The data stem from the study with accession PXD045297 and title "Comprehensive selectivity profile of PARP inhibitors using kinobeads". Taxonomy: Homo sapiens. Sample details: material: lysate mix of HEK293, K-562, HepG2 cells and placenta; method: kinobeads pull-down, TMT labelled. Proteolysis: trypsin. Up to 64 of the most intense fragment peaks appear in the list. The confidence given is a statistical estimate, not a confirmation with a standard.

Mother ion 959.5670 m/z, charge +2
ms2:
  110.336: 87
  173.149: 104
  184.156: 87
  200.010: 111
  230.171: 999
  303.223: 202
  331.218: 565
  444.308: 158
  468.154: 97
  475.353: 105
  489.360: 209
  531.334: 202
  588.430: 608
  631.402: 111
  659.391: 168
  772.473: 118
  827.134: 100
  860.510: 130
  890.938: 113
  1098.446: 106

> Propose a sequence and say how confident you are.
(+229.16)-TLSQLSVQEDVK(+229.16)I (firm, 99%)

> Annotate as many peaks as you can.
489.36 [y2+], 588.43 [y3+], 331.22 [b1+], 531.33 [b3+], 659.39 [b4+], 772.47 [b5+], 303.22 [a1+], 230.17 [tag ion]